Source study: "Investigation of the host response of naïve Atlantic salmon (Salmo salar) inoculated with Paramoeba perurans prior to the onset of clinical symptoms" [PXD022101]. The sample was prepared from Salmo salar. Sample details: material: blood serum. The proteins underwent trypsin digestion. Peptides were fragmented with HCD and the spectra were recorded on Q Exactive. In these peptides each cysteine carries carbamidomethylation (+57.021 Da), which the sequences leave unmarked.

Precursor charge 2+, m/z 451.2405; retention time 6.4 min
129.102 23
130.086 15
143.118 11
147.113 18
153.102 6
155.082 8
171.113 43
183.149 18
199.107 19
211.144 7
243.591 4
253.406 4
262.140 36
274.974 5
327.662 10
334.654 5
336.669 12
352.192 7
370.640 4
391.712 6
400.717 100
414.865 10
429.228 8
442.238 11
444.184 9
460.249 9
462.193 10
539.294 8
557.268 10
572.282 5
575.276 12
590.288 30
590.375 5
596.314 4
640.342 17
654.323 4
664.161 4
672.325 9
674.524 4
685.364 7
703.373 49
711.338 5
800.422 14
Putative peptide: TPLGRDDK, probability 0.99
Modified residues: none
Chemical formula: C37H64N12O14
Monoisotopic mass: 900.4665 Da
Matched intensity: 73%
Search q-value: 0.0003
Taxon: Salmo salar
Order taken from the database: G4-D6
Peak labels:
129.10	y1-H2O
130.09	y1-NH3
147.11	y1
171.11	a2
183.15	internal PL-CO
199.11	b2
211.14	internal PL
262.14	y2
352.19	y6^2+
391.71	y7-H2O^2+
400.72	y7^2+
442.24	prec-H2O^2+
444.18	internal GRDD
539.29	internal PLGRD
572.28	y5-H2O
590.29	y5
640.34	b6
654.32	internal PLGRDD
685.36	y6-H2O
703.37	y6
800.42	y7